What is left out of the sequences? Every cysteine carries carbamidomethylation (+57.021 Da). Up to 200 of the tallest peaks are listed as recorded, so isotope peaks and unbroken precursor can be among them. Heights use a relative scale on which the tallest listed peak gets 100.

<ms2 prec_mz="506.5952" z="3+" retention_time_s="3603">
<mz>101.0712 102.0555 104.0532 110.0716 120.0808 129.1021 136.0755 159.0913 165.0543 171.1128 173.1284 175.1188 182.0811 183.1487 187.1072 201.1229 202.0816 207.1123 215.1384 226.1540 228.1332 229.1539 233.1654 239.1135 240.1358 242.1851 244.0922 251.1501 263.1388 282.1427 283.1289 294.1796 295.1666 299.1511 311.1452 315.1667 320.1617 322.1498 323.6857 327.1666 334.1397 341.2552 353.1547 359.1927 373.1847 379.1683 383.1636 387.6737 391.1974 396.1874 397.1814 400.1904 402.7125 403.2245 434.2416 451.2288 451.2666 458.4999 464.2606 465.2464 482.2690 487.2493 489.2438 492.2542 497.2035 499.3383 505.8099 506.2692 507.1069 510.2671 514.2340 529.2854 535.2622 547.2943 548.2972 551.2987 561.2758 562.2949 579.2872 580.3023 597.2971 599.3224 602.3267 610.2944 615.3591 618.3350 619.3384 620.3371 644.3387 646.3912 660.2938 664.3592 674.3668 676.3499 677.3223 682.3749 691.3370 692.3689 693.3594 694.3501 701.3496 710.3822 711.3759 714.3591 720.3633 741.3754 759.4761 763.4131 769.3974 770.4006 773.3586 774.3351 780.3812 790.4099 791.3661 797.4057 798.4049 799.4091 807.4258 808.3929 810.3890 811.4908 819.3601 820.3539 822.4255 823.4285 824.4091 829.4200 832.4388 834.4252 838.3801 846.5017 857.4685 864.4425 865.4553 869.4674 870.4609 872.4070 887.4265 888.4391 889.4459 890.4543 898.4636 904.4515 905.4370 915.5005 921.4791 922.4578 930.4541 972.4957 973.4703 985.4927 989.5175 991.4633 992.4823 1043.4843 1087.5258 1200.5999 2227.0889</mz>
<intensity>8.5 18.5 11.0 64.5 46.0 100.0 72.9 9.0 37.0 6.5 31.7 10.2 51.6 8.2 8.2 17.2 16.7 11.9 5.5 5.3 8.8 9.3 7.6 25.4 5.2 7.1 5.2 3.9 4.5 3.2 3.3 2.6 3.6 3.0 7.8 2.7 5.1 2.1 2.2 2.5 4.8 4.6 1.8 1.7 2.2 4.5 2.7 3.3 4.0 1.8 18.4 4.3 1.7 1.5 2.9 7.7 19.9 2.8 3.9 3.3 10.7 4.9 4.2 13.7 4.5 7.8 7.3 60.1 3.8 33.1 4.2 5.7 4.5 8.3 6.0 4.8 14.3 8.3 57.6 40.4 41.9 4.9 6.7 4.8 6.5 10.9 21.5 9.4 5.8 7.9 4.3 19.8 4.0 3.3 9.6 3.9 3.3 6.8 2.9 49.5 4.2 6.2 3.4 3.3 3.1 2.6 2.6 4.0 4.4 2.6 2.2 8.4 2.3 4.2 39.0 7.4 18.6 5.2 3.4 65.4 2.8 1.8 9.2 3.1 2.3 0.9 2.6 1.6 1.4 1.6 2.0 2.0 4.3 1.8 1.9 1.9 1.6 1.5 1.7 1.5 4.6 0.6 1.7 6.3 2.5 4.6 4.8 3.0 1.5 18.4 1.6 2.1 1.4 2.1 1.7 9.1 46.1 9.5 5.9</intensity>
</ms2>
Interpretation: HTTGLSLNNERLY (confident, 99%)
PTMs: none | Formula: C65H104N20O22 | Theoretical neutral mass: 1516.7634 Da | Explained intensity: 46% | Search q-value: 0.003 | From protein: Microsomal triglyceride transfer protein large subunit (Mttp, O08601) | Residues: 22-34 | Organism: Mus musculus
Assignments:
102.0555	imm(E)
110.0716	imm(H)
136.0755	imm(Y)
171.1128	int. GL
173.1284	int. LS-CO
182.0811	y_1
201.1229	int. LS
228.1332	int. LN
239.1135	b_2
244.0922	int. NE
282.1427	y_4-NH3++
295.1666	y_2
299.1511	b_6++
315.1667	int. SLN
322.1498	b_3-H2O
359.1927	int. TGLS
379.1683	b_4-H2O
396.1874	y_6-NH3++
397.1814	b_4
400.1904	int. NER
434.2416	y_3-NH3
451.2666	y_3
482.2690	a_5
492.2542	b_5-H2O
510.2671	b_5
514.2340	int. NNER
562.2949	y_4-H2O
579.2872	b_6-H2O
580.3023	y_4
597.2971	b_6
677.3223	y_5-NH3
692.3689	b_7-H2O
694.3501	y_5
710.3822	b_7
791.3661	y_6-NH3
808.3929	y_6
904.4515	y_7-NH3
921.4791	y_7

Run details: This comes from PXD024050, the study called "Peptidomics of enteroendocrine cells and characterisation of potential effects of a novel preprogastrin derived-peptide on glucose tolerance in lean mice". This one is from Mus musculus. No enzymatic digestion preceded the measurement of these peptides. The instrument used was Q Exactive.